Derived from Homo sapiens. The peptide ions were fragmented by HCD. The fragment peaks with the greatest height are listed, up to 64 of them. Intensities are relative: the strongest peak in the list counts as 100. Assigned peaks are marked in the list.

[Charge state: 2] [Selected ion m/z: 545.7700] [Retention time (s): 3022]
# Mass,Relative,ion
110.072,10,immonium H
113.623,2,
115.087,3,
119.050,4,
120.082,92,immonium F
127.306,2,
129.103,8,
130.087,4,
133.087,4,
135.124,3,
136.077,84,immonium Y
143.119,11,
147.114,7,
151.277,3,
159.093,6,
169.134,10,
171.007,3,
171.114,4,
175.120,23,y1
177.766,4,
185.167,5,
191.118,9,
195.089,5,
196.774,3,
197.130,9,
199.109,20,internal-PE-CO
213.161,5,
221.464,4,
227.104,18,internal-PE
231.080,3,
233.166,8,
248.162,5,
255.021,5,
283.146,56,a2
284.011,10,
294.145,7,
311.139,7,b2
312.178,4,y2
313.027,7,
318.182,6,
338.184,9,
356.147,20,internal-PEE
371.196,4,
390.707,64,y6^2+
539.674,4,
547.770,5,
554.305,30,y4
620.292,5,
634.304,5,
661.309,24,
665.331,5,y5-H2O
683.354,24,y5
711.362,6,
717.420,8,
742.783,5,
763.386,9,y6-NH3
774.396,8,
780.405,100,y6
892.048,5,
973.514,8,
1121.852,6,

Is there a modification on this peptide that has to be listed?
Negative.

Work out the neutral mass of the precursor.
It comes to 1089.525 Da, via (m/z − 1.00728) × 2.

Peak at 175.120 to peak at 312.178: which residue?
That is a gap of 137.058, so it matches histidine (H) (residue mass 137.059).

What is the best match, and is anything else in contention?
{"YFPEELHR": "probable, 90%"}

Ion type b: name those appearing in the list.
b2.

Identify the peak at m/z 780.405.
The peak at m/z 780.405 comes from y6, that is, the last 6 residues (PEELHR), charge 1+.